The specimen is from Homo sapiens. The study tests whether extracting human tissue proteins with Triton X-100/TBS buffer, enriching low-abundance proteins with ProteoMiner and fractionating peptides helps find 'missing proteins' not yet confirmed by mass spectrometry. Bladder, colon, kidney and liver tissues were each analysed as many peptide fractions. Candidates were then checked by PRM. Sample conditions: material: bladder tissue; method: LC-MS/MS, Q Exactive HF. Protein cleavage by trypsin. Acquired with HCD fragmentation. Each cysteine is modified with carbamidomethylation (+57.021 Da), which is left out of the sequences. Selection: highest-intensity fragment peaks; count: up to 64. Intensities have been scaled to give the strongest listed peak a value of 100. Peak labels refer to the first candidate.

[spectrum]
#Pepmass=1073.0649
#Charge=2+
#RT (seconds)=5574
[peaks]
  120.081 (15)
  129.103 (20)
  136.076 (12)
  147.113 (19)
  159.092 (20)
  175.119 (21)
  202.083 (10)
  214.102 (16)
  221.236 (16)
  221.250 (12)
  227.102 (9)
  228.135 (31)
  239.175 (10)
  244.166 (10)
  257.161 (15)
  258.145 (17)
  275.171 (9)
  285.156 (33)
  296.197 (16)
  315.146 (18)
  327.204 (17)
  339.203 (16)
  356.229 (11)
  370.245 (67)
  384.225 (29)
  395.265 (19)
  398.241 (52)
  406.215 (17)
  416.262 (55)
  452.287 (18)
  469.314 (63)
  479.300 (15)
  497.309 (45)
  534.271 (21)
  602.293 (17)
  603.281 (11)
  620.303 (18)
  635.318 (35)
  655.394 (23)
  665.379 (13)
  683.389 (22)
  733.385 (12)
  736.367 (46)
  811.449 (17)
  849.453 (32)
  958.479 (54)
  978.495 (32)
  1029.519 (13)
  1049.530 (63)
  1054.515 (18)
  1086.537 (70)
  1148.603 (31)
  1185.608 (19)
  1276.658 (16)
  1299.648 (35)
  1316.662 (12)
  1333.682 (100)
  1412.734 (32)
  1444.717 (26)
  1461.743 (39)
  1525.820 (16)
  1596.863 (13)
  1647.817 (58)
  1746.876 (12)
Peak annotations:
y1-H2O 129.103
y1 147.113
imm(W) 159.092
b3 228.135
a4 257.161
b4 285.156
a5 370.245
b5 398.241
a6 469.314
b6-H2O 479.300
b6 497.309
a7 655.394
b7-H2O 665.379
b7 683.389
b8 811.449
Sequence: GLGGLVWQGQ(deam)VAELTTQMKK - long shot / GLGGLVWQGQVAELTTQ(deam)MKK - long shot / GLGGLVWQGQVAELTTQMKK picked at isotope +1 - long shot
Protein match: Putative ribosome-binding factor A, mitochondrial (RBFA, Q8N0V3); Position in protein: 258-277